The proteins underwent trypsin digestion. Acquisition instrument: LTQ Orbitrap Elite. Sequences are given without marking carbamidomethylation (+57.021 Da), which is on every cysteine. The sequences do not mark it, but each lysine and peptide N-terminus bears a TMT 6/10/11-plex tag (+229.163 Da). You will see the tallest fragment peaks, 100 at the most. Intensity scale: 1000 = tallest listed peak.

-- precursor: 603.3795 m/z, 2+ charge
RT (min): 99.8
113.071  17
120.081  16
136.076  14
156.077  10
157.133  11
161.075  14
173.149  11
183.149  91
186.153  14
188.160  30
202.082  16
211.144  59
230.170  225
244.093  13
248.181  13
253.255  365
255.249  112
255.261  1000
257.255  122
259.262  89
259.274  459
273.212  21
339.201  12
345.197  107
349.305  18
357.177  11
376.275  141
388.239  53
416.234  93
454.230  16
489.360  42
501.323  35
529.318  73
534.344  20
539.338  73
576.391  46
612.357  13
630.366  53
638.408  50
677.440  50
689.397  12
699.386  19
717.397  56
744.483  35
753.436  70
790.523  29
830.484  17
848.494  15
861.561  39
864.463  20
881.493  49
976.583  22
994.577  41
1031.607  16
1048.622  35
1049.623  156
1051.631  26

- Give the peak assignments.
  y1+ (376.275), y2+ (489.360), y3+ (576.391), y4+ (677.440), y5+ (790.523), y6+ (861.561), b1+ (345.197), b2+ (416.234), b3+ (529.318), b4+ (630.366), b5+ (717.397), b6+ (830.484), b4-H2O+ (612.357), b5-H2O+ (699.386), a2+ (388.239), a3+ (501.323), whole tag (230.170)

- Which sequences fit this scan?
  {"DALTSLK": "99%"}

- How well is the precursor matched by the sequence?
  Using the theoretical m/z of 603.3789, one obtains an error of +1.0 ppm.

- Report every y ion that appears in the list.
  y1, y2, y3, y4, y5 and y6.